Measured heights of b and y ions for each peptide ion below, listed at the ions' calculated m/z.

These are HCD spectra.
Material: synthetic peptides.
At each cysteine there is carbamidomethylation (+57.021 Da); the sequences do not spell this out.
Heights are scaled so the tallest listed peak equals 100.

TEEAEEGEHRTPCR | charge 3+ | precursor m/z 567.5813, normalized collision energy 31
231.098 <19%> = b2, 360.140 <6%> = b3,
506.741 <16%> = y8++, 571.262 <13%> = y9++,
635.783 <17%> = y10++, 671.302 <36%> = y11++,
735.823 <100%> = y12++, 800.344 <14%> = y13++

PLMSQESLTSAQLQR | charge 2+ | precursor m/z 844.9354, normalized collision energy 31
175.119 <44%> = y1, 211.144 <100%> = b2,
303.178 <31%> = y2, 342.185 <25%> = b3,
416.262 <11%> = y3, 429.217 <18%> = b4,
544.320 <11%> = y4, 557.275 <16%> = b5,
615.357 <9%> = y5, 674.347 <11%> = y12++,
686.318 <11%> = b6, 702.389 <36%> = y6,
796.409 <13%> = y14++, 803.437 <55%> = y7,
916.521 <32%> = y8, 1003.553 <67%> = y9,
1132.596 <49%> = y10, 1260.654 <31%> = y11,
1347.686 <50%> = y12, 1478.727 <33%> = y13

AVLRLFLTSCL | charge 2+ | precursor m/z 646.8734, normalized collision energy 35
132.102 <21%> = y1, 171.113 <17%> = b2,
292.133 <100%> = y2, 350.729 <5%> = b6++,
379.165 <12%> = y3, 440.298 <33%> = b4,
457.795 <4%> = b8++, 480.212 <5%> = y4,
553.382 <18%> = b5, 700.450 <75%> = b6,
813.535 <83%> = b7, 914.582 <29%> = b8,
1001.614 <38%> = b9, 1009.550 <4%> = y8,
1122.634 <13%> = y9, 1161.645 <6%> = b10

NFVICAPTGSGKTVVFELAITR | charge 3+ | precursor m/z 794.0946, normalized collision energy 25
175.119 <6%> = y1, 262.119 <24%> = b2,
361.187 <33%> = b3, 460.288 <5%> = y4,
838.473 <30%> = y16++, 849.483 <8%> = y7,
873.991 <24%> = y17++, 948.551 <9%> = y8,
954.006 <68%> = y18++, 960.998 <4%> = b18++,
1010.548 <100%> = y19++, 1060.083 <59%> = y20++,
1133.617 <5%> = y21++, 1148.667 <5%> = y10

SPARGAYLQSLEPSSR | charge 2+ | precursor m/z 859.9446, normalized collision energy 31
175.119 <22%> = y1, 185.092 <7%> = b2,
256.129 <2%> = b3, 262.151 <2%> = y2,
412.230 <16%> = b4, 446.236 <100%> = y4,
575.278 <4%> = y5, 688.362 <2%> = y6,
703.352 <2%> = b7, 767.902 <9%> = y14++,
775.394 <7%> = y7, 816.429 <9%> = y15++,
816.436 <9%> = b8, 903.453 <10%> = y8,
944.495 <8%> = b9, 1016.537 <7%> = y9,
1144.611 <9%> = b11, 1179.600 <11%> = y10,
1273.654 <64%> = b12, 1307.659 <19%> = y12

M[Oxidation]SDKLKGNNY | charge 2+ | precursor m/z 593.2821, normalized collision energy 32
182.081 <71%> = y1, 235.075 <89%> = b2,
296.124 <70%> = y2, 350.102 <63%> = b3,
445.724 <47%> = b8++, 478.197 <40%> = b4,
502.745 <83%> = b9++, 519.764 <47%> = y9++,
591.281 <74%> = b5, 595.283 <100%> = y5,
708.367 <90%> = y6, 719.376 <33%> = b6,
836.462 <51%> = y7, 890.440 <60%> = b8,
951.489 <53%> = y8, 1004.483 <40%> = b9,
1038.521 <28%> = y9

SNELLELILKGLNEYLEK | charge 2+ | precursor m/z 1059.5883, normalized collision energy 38
147.113 <26%> = y1, 202.082 <50%> = b2,
276.155 <12%> = y2, 331.125 <100%> = b3,
389.239 <11%> = y3, 444.209 <42%> = b4,
552.303 <11%> = y4, 686.336 <10%> = b6,
795.388 <8%> = y6, 799.420 <8%> = b7,
912.504 <7%> = b8, 965.494 <46%> = y8,
1093.589 <33%> = y9, 1319.757 <9%> = y11,
1432.841 <8%> = y12

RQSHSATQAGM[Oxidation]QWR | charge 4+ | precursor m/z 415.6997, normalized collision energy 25
175.119 <20%> = y1, 245.132 <2%> = y3++,
255.133 <6%> = b4++, 285.167 <2%> = b2,
298.649 <10%> = b5++, 299.483 <13%> = b8+++,
318.650 <9%> = y4++, 323.162 <13%> = b9+++,
334.167 <16%> = b6++, 342.169 <9%> = b10+++,
347.160 <7%> = y5++, 361.198 <31%> = y2,
372.199 <4%> = b3, 382.679 <6%> = y6++,
384.691 <31%> = b7++, 391.181 <23%> = b11+++,
448.720 <100%> = b8++, 459.211 <1%> = y12+++,
484.239 <30%> = b9++, 489.257 <80%> = y3,
497.232 <1%> = y8++, 509.258 <18%> = b4,
512.750 <89%> = b10++, 586.267 <6%> = b11++,
596.290 <2%> = b5, 636.292 <31%> = y4,
650.297 <2%> = b12++, 667.327 <5%> = b6,
693.314 <29%> = y5, 764.351 <8%> = y6,
768.375 <7%> = b7

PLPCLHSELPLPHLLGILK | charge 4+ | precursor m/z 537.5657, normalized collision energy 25
147.113 <2%> = y1, 211.144 <15%> = b2,
260.197 <1%> = y2, 359.689 <1%> = b6++,
430.302 <1%> = y4, 445.795 <7%> = y8++,
467.726 <3%> = b8++, 468.228 <1%> = b4,
497.931 <1%> = b13+++, 524.268 <4%> = b9++,
535.625 <2%> = b14+++, 543.386 <2%> = y5,
550.863 <3%> = y10++, 581.312 <1%> = b5,
592.327 <1%> = b16+++, 607.405 <2%> = y11++,
614.022 <1%> = y16+++, 629.337 <1%> = b11++,
630.022 <2%> = b17+++, 646.373 <100%> = y17+++,
656.471 <2%> = y6, 684.068 <6%> = y18+++,
715.443 <2%> = y13++, 783.972 <1%> = y14++,
890.582 <4%> = y8, 944.529 <1%> = b17++,
1047.529 <2%> = b9, 1100.719 <1%> = y10